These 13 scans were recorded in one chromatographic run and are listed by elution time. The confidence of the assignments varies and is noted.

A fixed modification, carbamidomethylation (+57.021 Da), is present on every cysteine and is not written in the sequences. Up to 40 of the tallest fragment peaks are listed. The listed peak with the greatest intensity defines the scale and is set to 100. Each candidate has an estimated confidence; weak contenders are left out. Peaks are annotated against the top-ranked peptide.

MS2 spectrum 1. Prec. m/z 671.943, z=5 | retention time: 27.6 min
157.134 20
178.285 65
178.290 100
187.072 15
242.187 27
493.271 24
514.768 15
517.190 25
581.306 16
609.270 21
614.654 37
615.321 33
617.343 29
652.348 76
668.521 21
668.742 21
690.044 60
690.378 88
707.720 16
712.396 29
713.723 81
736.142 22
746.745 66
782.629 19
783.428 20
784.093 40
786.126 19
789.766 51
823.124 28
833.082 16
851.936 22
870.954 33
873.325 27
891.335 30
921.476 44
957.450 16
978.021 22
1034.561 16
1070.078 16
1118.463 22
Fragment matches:
- b2, 187.072
- b5, 517.190
- y16+++, 614.654
- y17+++, 652.348
- y18+++, 690.044
- y18+++ 13C, 690.378
- y19+++, 713.723
- y20+++, 746.745
- y15++, 870.954
- b9-H2O, 873.325
- b9, 891.335
- y16++, 921.476
- y17++, 978.021
- y18++, 1034.561
- y19++, 1070.078
- b11, 1118.463
Match: DANDTGSTEVQVALLTAQIN[Ammonia-loss]HLQGHFAEHKK (speculative, 25%); or DANDTGSTEVQVALLTAQ[Ammonia-loss]INHLQGHFAEHKK (speculative, 5%); or DANDTGSTEVQVALLTAQINHLQ[Ammonia-loss]GHFAEHKK (speculative, 5%)
The site of the modification is ambiguous.

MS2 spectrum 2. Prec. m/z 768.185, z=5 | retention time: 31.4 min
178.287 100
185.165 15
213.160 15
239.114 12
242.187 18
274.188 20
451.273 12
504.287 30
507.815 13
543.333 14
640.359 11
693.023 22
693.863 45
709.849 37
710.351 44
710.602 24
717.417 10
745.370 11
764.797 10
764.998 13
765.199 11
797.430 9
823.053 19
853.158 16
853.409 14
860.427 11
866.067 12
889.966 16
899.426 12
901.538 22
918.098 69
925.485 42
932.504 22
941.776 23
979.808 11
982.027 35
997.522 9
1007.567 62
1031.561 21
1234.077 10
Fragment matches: nothing assigned
Match: unassigned

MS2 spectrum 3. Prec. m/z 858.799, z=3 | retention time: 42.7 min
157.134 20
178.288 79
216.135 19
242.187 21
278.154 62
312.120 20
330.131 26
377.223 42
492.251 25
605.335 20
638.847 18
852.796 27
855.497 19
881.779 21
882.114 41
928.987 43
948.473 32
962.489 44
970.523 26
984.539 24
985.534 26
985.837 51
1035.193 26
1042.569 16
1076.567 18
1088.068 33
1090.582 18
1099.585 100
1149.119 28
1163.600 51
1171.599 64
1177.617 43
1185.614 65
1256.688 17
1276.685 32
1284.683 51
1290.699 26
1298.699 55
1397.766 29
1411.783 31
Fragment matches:
- int(SK), 216.135
- y2, 278.154
- y3, 377.223
- y4, 492.251
- y5, 605.335
- y11++, 638.847
- prec-H2O+++, 852.796
- b7, 855.497
- b17++, 928.987
- y8, 948.473
- b8, 984.539
- b18++, 985.534
- y9, 1076.567
- b20-H2O++, 1090.582
- b20++, 1099.585
- b21++, 1149.119
- y10, 1163.600
- b11, 1185.614
- y11, 1276.685
- b12, 1298.699
- b13, 1411.783
Match: SLLRE[Methyl]EIEGSGILSKDDIIDVMK (speculative, 35%); or SLLREE[Methyl]IEGSGILSKDDIIDVMK (speculative, 35%); or SLLR[Methyl]EEIEGSGILSKDDIIDVMK (speculative, 15%)
The site of the modification is ambiguous.

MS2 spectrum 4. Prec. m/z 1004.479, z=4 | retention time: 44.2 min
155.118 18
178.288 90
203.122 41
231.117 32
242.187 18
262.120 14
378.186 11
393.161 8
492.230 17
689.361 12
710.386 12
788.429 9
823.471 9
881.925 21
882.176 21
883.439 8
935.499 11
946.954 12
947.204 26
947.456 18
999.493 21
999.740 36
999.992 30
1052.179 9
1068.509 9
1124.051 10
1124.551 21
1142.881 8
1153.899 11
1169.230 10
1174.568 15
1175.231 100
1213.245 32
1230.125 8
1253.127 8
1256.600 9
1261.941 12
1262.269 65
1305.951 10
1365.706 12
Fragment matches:
- a2, 203.122
- b2, 231.117
- int(FN), 262.120
- b3, 378.186
- int(MFN), 393.161
- b4, 492.230
- y6, 710.386
- y14-NH3++, 788.429
- y7, 823.471
- y33++++, 946.954
- y33++++ 13C, 947.204
- y33++++ 13C2, 947.456
- y30+++, 1142.881
- y31+++, 1175.231
- y32+++, 1213.245
- y33+++, 1262.269
- y34+++, 1305.951
- y12, 1365.706
Match: VMFNPGDTITSHDGW[Trp->Kynurenin]QM[Oxidation]QVEEVKEENGLLTYIGTR (speculative, 25%); or VMFNP[Oxidation]GDTITSHDGW[Trp->Kynurenin]QMQVEEVKEENGLLTYIGTR (speculative, 5%)
The site of the modification is ambiguous.

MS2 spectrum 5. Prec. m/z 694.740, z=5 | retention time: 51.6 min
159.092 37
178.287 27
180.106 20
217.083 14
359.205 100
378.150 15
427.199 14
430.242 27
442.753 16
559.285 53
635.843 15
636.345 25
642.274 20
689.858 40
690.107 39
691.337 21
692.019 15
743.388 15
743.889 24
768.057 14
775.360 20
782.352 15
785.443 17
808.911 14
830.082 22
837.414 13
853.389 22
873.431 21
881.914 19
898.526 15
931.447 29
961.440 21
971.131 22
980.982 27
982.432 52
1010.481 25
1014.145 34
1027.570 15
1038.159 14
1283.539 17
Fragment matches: nothing assigned
Match: unassigned

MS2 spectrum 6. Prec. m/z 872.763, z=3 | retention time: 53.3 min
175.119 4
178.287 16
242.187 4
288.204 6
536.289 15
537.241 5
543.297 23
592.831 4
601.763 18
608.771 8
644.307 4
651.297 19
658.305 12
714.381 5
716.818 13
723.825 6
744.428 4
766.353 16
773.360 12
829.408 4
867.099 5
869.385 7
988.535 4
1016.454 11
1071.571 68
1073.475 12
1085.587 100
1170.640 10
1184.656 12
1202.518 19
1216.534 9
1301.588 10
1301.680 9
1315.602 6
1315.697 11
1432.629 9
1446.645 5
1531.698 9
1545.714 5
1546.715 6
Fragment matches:
- y1, 175.119
- y2, 288.204
- b9++, 537.241
- y9++, 543.297
- y10++, 592.831
- b10++, 601.763
- b11++, 651.297
- b12++, 716.818
- y6, 744.428
- b13++, 766.353
- b7, 869.385
- y8, 988.535
- b8, 1016.454
- b9, 1073.475
- y9, 1085.587
- y10, 1184.656
- b10, 1202.518
- b11, 1301.588
- y11, 1315.697
- b12, 1432.629
- b13, 1531.698
Match: LHNM[Oxidation]EDLFGEVMVPTE[Methyl]EVVEIR (tentative, 60%); or LHNM[Oxidation]EDLFGEVMVPTEE[Methyl]VVEIR (speculative, 15%); or LHNM[Oxidation]EDLFGEVMVPTEEVVE[Methyl]IR (speculative, 10%)
The site of the modification is ambiguous.

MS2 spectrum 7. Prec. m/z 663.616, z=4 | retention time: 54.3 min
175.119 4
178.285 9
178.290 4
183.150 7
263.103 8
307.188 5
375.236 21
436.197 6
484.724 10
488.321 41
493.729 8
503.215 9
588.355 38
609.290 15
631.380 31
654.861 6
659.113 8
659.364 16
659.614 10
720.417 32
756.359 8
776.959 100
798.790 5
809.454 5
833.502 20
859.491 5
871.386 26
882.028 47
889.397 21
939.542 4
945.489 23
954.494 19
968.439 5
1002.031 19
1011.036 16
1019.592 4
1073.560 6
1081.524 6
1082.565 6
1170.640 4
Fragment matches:
- y1, 175.119
- int(FD), 263.103
- y5-H2O++, 307.188
- y3, 375.236
- b7-H2O++, 436.197
- b8-H2O++, 484.724
- y4, 488.321
- b8++, 493.729
- int(PE[Methyl]FD), 503.215
- y15+++, 588.355
- b5-H2O, 609.290
- y5, 631.380
- prec-H2O++++, 659.113
- prec-NH3++++, 659.364
- prec-NH3++++ 13C, 659.614
- y12++, 720.417
- b6-H2O, 756.359
- y13++, 776.959
- y14++, 833.502
- y7, 859.491
- b7-H2O, 871.386
- y15++, 882.028
- b7, 889.397
- y16++, 939.542
- b16-H2O++, 945.489
- b16++, 954.494
- b8-H2O, 968.439
- b17-H2O++, 1002.031
- b17++, 1011.036
- b18-H2O++, 1073.560
- b9-H2O, 1081.524
- b18++, 1082.565
- y10, 1170.640
Match: EEKPE[Methyl]FDPILLRPVDDLE[Methyl]LTVR (speculative, 30%); or E[Methyl]EKPEFDPILLRPVDDLE[Methyl]LTVR (speculative, 30%); or EE[Methyl]KPEFDPILLRPVDDLE[Methyl]LTVR (speculative, 30%)
The site of the modification is ambiguous.

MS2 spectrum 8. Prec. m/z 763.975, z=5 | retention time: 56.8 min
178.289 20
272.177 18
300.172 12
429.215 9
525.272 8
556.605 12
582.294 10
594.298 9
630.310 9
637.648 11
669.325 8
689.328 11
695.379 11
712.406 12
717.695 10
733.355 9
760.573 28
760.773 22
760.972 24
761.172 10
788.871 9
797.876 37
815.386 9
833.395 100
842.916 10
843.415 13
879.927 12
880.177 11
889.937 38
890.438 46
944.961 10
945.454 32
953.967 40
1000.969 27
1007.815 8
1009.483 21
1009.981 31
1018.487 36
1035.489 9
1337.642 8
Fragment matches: nothing assigned
Match: none found

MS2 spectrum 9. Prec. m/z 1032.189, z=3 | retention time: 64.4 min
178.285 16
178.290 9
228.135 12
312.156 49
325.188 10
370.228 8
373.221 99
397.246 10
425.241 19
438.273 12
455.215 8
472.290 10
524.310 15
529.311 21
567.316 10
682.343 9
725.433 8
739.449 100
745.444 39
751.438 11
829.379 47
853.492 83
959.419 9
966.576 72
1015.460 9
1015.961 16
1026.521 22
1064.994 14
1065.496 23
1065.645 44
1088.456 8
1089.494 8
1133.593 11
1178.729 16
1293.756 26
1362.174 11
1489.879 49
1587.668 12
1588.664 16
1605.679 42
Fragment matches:
- b2, 228.135
- int(PVD), 312.156
- b3, 325.188
- y7++, 370.228
- y3, 373.221
- int(PVDI), 425.241
- b4, 438.273
- int(PIED), 455.215
- y4, 472.290
- int(PVDIV), 524.310
- y5, 529.311
- b5, 567.316
- b6, 682.343
- y7, 739.449
- y14++, 745.444
- b7, 829.379
- y8, 853.492
- y9, 966.576
- prec-NH3+++, 1026.521
- y10, 1065.645
- b9, 1089.494
- y21++, 1133.593
- y11, 1178.729
- y12, 1293.756
- y14, 1489.879
- b14-H2O, 1587.668
- b14-NH3, 1588.664
- b14, 1605.679
Match: INPIEDM[Oxidation]PYDENGTPVDIVLNPLGVPSR[Methyl] (good, 85%)
Calculated monoisotopic mass: 3093.5329 Da | Backbone bonds with an ion: 17 of 27 | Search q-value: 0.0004 | Order not fixed by the main ion series: I1-N2, P8-Y9, D10-T14, P15-V16, P22-L23, P26-R28

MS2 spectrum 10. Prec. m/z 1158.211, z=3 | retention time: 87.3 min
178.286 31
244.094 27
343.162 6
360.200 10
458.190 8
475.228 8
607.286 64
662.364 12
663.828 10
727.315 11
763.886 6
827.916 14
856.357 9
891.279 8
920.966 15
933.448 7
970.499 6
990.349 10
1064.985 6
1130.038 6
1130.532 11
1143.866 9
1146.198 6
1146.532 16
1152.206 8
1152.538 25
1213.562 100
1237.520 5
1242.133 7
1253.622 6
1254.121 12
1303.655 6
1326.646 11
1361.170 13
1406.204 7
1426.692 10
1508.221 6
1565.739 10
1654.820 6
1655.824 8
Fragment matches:
- b2, 244.094
- b3, 343.162
- y3, 360.200
- b4, 458.190
- y4, 475.228
- y10++, 607.286
- y11++, 663.828
- y6, 727.315
- y13++, 763.886
- y15++, 827.916
- y7, 856.357
- b7, 891.279
- y17++, 920.966
- y18++, 970.499
- b8, 990.349
- prec-H2O+++, 1152.206
- prec-NH3+++, 1152.538
- y10, 1213.562
- y23++, 1242.133
- y11, 1326.646
- y25++, 1361.170
- y26++, 1426.692
- y27++, 1508.221
- y28++, 1565.739
- y15, 1654.820
- y15 13C, 1655.824
Match: DQVDYMDVSTQQVVSVGASLIPFLEHDDANR, carrying an aluminium ion in place of three protons (+23.958 Da) at an undetermined site (good, 90%)

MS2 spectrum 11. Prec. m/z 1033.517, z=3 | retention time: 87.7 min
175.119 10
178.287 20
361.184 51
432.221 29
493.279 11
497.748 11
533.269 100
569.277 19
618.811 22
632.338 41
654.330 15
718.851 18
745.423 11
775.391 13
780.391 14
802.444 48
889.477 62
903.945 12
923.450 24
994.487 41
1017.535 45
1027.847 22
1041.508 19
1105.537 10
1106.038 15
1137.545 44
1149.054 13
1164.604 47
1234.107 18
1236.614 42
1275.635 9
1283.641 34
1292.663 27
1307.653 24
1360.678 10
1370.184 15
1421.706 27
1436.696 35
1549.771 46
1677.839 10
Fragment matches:
- y1, 175.119
- y3, 361.184
- y4, 432.221
- b4, 493.279
- b9++, 497.748
- y5, 533.269
- b10++, 569.277
- b11++, 618.811
- y6, 632.338
- b12++, 654.330
- b13++, 718.851
- y7, 745.423
- b14++, 775.391
- b7, 780.391
- y8, 802.444
- y9, 889.477
- b16++, 903.945
- b8, 923.450
- b9, 994.487
- y10, 1017.535
- prec-NH3+++, 1027.847
- b18++, 1041.508
- b19++, 1105.537
- b19++ 13C, 1106.038
- b10, 1137.545
- b20++, 1149.054
- y11, 1164.604
- b22++, 1234.107
- b11, 1236.614
- y12-NH3, 1275.635
- b23++, 1283.641
- y12, 1292.663
- b12, 1307.653
- b25-H2O++, 1360.678
- y13, 1421.706
- b13, 1436.696
- b14, 1549.771
- b15, 1677.839
Match: HEIISEAE[Methyl]AE[Methyl]VAEIQEQFQSGLVTAGER (good, 85%)
Calculated monoisotopic mass: 3097.5204 Da | Backbone bonds with an ion: 21 of 27 | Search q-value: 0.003 | Order not fixed by the main ion series: H1-I4, S5-A7, G26-E27

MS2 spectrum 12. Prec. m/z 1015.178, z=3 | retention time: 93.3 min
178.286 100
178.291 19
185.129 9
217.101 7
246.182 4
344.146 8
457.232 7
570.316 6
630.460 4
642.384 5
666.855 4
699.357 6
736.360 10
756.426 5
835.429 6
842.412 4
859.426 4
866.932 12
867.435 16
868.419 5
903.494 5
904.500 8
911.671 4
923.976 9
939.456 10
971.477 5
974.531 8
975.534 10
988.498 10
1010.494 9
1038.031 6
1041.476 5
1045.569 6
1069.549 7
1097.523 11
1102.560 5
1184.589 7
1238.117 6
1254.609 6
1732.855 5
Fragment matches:
- y2, 246.182
- b3, 344.146
- b4, 457.232
- b5, 570.316
- y6, 642.384
- b6, 699.357
- y7, 756.426
- b7, 842.412
- y16++, 866.932
- y16++ 13C, 867.435
- y8, 903.494
- y9, 974.531
- y10, 1045.569
- b10, 1069.549
- y16, 1732.855
Match: DDLLLEE[Methyl]GAVELPE[Methyl]GEFNAAFNPEAVVK (speculative, 20%); or DDLLLEE[Methyl]GAVELPEGE[Methyl]FNAAFNPEAVVK (speculative, 20%)
The site of the modification is ambiguous.

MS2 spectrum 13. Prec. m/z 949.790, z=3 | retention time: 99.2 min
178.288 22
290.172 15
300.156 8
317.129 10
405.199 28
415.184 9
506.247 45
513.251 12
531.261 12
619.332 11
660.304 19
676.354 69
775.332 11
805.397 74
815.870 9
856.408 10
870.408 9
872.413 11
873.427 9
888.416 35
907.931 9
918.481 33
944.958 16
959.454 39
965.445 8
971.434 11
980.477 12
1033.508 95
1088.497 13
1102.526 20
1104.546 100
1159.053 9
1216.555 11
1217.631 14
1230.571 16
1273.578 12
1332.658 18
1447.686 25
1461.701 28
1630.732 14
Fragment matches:
- y2, 290.172
- int(DLA), 300.156
- b3, 317.129
- y3, 405.199
- int(GID[Methyl]D), 415.184
- y4, 506.247
- b5-H2O, 513.251
- b5, 531.261
- y5, 619.332
- b6, 660.304
- y6, 676.354
- b7, 775.332
- y7, 805.397
- b8-H2O, 870.408
- b8, 888.416
- y8, 918.481
- y17++, 944.958
- b9, 959.454
- y18++, 980.477
- y9, 1033.508
- b10, 1088.497
- y10, 1104.546
- y21++, 1159.053
- b11, 1216.555
- y11, 1217.631
- b12, 1273.578
- y12, 1332.658
- y13, 1461.701
- b15, 1630.732
Match: GVCTLEDLAEQGID[Methyl]DLADIEGLTDE[Methyl]K (tentative, 55%); or GVCTLEDLAE[Methyl]QGIDDLADIEGLTDE[Methyl]K (speculative, 25%)
The site of the modification is ambiguous.

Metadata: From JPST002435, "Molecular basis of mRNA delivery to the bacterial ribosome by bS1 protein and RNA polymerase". The sample was obtained from Escherichia coli. The sample: fraction: peptide SEC fraction 6. Enzyme used for proteolysis: trypsin. MS2 spectra: HCD, acquired on Orbitrap Fusion Lumos.